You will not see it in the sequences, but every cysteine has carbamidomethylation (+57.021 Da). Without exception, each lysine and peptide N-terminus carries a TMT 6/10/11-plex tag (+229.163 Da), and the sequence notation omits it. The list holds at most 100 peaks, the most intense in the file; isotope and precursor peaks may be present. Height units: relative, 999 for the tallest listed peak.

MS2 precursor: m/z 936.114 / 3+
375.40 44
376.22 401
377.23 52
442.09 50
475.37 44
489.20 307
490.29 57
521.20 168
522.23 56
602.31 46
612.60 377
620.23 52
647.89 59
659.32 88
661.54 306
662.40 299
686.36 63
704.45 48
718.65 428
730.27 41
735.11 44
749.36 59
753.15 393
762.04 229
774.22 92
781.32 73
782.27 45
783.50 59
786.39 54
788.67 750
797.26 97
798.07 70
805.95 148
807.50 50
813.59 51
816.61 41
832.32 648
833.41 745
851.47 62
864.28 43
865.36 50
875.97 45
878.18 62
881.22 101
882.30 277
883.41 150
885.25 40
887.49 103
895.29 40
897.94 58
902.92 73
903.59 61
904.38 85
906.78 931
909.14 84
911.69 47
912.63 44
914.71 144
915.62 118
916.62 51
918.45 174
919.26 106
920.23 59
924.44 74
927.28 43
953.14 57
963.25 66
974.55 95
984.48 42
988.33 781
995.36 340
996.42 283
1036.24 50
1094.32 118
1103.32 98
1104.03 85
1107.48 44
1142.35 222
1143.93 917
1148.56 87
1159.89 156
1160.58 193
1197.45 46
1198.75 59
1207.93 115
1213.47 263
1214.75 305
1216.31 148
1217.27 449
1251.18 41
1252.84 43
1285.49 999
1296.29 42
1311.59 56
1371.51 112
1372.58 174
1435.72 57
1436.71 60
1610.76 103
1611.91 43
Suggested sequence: HGEEVTPEDVLSAAM(ox)YPDVFAHF, high
Chemical formula: C124[13C]4H185N28[15N]O40S; Matched intensity: 51%; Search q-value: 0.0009; Protein's organism: Homo sapiens; Neutral mass: 2805.320 Da; Residues the ladder does not order: H1-V5, E8-D9, P17-D18, A21-H22
Annotation: y4 = 521.20; y4 iso1 = 522.23; y5-H2O = 602.31; b9++ = 612.60; y5 = 620.23; b10++ = 661.54; y12++ = 686.36; b11++ = 718.65; b12++ = 762.04; b5 = 781.32; b5 iso1 = 782.27; b13++ = 797.26; y7 = 832.32; b14++ = 833.41; b6-H2O = 864.28; b22+++ = 881.22; b6 = 882.30; b6 iso1 = 883.41; b15++ = 906.78; y16++ = 914.71; b16++ = 988.33; y8 = 995.36; b18++ = 1094.32; y9 = 1142.35; b19++ = 1143.93; b20-H2O++ = 1207.93; y10 = 1213.47; b20++ = 1217.27; y12 = 1371.51; b11 = 1435.72; b11 iso1 = 1436.71

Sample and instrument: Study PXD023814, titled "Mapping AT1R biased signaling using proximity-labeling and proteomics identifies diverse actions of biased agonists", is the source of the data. The sample material stems from Homo sapiens. Sample conditions: material: cells (streptavidin-enriched proximity-labeled proteins); genotype: doxycycline-inducible AT1R-APEX overexpression; extract: biotin-streptavidin enrichment; method: TMT multiplexed labeling, Orbitrap. The sample was digested using trypsin. Fragmentation technique: CID. Fragment masses are of low resolution, good to about 0.5 m/z.